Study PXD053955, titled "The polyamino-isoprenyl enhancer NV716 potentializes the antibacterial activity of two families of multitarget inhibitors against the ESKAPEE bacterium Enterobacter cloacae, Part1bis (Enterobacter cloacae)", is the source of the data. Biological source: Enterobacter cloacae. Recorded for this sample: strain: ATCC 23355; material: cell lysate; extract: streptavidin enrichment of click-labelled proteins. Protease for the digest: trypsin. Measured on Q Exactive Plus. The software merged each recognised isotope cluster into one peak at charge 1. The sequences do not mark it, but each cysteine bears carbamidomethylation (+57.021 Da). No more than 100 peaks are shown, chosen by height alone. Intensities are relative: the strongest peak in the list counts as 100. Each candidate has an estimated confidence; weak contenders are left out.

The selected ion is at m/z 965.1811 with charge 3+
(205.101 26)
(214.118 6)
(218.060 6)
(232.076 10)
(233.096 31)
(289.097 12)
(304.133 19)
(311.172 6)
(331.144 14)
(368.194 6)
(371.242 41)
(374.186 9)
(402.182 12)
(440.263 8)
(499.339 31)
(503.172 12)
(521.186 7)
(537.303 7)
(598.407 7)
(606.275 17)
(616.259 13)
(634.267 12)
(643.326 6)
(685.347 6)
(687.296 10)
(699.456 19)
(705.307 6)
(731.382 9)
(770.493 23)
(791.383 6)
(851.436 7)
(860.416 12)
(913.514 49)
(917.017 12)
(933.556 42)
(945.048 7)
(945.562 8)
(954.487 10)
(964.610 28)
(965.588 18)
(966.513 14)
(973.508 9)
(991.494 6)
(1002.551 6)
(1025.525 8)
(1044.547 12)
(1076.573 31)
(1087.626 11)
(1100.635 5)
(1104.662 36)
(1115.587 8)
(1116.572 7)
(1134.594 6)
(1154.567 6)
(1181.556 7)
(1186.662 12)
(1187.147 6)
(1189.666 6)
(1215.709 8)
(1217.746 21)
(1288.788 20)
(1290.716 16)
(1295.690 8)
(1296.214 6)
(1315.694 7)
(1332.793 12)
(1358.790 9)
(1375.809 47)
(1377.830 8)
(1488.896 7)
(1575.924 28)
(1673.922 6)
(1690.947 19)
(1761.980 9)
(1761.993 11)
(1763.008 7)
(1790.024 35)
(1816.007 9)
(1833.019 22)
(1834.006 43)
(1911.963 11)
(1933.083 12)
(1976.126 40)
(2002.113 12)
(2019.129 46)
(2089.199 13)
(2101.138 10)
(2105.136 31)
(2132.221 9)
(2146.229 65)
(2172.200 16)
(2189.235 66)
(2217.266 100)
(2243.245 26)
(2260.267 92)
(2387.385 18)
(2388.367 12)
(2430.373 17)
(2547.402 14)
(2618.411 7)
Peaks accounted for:
y3: 371.242
y4: 499.339
y5: 598.407
y6: 699.456
y7: 770.493
y8: 933.556
y9: 1104.662
y10: 1217.746
y11: 1288.788
y12: 1375.809
y13: 1488.896
y14: 1575.924
y15: 1690.947
y16: 1761.980
y17: 1833.019
y17++: 917.017
y19: 2019.129
y20: 2132.221
y21: 2189.235
y22: 2260.267
y24: 2430.373
y24++: 1215.709
y25++: 1295.690
b2: 233.096
b3: 304.133
b5: 521.186
b6: 634.267
b7: 705.307
y9-NH3: 1087.626
y12-NH3: 1358.790
y15-NH3: 1673.922
y17-NH3: 1816.007
y19-NH3: 2002.113
y21-NH3: 2172.200
y22-NH3: 2243.245
b5-H2O: 503.172
b6-H2O: 616.259
b7-H2O: 687.296
a2: 205.101
a6: 606.275
int CG: 218.060
int AC: 232.076
int ACG: 289.097
int CGI: 331.144
int ACGI: 402.182
Leading candidate: TMACGIAGLSVAADSLSAIK(carb)YATVKPVR, good
Elemental formula: C125H213N35O39S2; Precursor mass error: +0.5 ppm; Explained intensity: 53%; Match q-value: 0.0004; Neutral mass: 2892.521 Da; Stretches of unproven order: T1-M2, S10-V11, P26-R28